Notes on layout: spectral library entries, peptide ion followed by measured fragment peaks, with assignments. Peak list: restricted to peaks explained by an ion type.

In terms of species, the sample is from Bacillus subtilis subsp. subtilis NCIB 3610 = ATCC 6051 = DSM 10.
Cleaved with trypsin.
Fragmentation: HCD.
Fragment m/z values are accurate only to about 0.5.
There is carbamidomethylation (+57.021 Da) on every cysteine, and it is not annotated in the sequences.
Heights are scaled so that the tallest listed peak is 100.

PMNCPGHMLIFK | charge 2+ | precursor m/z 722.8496
201.10 79 a2
229.16 74 b2
276.14 26 y2-H2O
294.22 100 y2
343.13 63 b3
397.63 63 b7 2+
407.21 30 y3
423.24 27 y7 2+
463.31 75 b8 2+
475.11 30 a4
503.13 32 b4
519.95 52 b9 2+
608.76 21 y10 2+
651.32 22 y5
674.52 20 y11 2+
766.29 12 a7
788.38 11 y6
794.29 27 b7
845.37 15 y7
925.19 24 b8
942.40 91 y8
943.47 40 y8 isotope
1038.42 40 b9
1039.45 12 b9 isotope
1085.46 27 y9-NH3
1102.48 24 y9
1151.49 29 b10
Probability: 0.99

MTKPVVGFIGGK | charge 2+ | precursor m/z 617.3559
204.06 6 y2
205.04 13 a2
233.21 9 b2
243.16 4 y3-H2O
261.23 25 y3
343.18 6 b3-H2O
361.15 5 b3
374.20 20 y4
375.28 5 y4 isotope
437.49 12 y9 2+
501.38 26 y10 2+
521.27 8 y5
557.32 4 b5
578.21 25 y6
579.28 4 y6 isotope
677.28 21 y7
678.35 8 y7 isotope
776.40 10 y8
777.29 4 y8 isotope
873.48 100 y9
874.61 31 y9 isotope
1001.48 6 y10
Probability: 0.99

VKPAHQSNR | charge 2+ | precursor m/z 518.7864
228.14 9 b2
307.14 3 b3-H2O
321.26 13 y5 2+
325.29 5 b3
356.65 6 y6 2+
376.17 4 y3
405.30 100 y7 2+
469.43 13 y8 2+
504.17 8 y4
641.20 7 y5
642.24 3 y5 isotope
712.21 6 y6
809.33 71 y7
810.34 17 y7 isotope
Probability: 0.99